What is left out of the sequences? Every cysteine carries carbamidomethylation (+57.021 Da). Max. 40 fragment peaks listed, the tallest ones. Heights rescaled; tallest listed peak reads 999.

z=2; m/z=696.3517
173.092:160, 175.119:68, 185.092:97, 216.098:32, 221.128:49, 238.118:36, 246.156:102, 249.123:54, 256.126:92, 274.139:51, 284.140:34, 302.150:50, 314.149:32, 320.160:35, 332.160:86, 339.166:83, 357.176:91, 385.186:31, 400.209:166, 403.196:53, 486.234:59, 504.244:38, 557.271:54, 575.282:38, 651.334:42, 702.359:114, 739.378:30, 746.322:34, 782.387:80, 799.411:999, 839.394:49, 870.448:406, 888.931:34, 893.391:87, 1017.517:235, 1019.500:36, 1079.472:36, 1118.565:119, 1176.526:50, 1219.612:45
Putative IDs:
1. TATTFAPPVMEAR | 0.99
Molecular formula: C61H98N16O19S | Monoisotopic mass: 1390.6915 Da | Error: -1.9 ppm | Cleavages seen: 7 of 12 | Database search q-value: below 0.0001 | Protein: aspartate transaminase (SPO2144, Q5LRI4) | Organism: Ruegeria pomeroyi | Neutral mass: 1390.689 Da
Fragment matches:
175.119 y(1)
246.156 y(2)
702.359 y(6)
799.411 y(7)
400.209 y(7)^2
870.448 y(8)
1118.565 y(10)
1219.612 y(11)
173.092 b(2)
274.139 b(3)
782.387 y(7)-NH3
256.126 b(3)-H2O
357.176 b(4)-H2O
504.244 b(5)-H2O
575.282 b(6)-H2O
221.128 TF-CO internal
249.123 TF internal
302.150 TFA-H2O internal
320.160 TFA internal

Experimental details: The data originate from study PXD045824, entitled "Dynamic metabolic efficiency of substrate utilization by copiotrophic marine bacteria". Species listed for the study: Alteromonas macleodii and Ruegeria pomeroyi DSS-3. Sample conditions: strain: DSS-3; material: cells; medium: acetate. The digest was prepared with trypsin. Instrument used: Orbitrap Fusion.